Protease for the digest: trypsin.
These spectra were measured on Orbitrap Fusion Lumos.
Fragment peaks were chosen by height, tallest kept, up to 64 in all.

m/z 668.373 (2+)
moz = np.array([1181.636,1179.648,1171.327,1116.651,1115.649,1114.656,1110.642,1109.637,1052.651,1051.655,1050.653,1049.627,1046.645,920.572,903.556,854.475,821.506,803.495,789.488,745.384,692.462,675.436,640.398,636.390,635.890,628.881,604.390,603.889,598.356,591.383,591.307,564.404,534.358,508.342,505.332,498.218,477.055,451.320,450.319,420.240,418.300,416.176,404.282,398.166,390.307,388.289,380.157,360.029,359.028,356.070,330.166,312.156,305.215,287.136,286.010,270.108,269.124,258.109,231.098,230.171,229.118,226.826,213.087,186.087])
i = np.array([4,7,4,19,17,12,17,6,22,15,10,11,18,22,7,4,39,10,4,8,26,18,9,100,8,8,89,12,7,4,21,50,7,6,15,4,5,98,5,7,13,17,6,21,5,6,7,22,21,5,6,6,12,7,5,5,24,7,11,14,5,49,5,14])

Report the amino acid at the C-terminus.
Lysine [K].

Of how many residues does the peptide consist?
9 residues long.

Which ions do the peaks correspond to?
y1 = 451.320; y2 = 564.404; y3 = 692.462; y4 = 821.506; y5 = 920.572; b2 = 186.087; b3 = 287.136; b4 = 416.176; y3-NH3 = 675.436; y4-H2O = 803.495; b3-H2O = 269.124; b3-NH3 = 270.108; b4-H2O = 398.166; b5-NH3 = 498.218; internal TEV-H2O = 312.156; internal TEV = 330.166; intact tag = 305.215

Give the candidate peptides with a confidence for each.
NATEVEQLK[TMTpro] (secure)

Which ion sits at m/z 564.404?
mz=564.404; ion=y2; description=the last 2 residues (LK), charge 1+

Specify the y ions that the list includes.
y1, y2, y3, y4 and y5.

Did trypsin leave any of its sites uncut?
None were missed.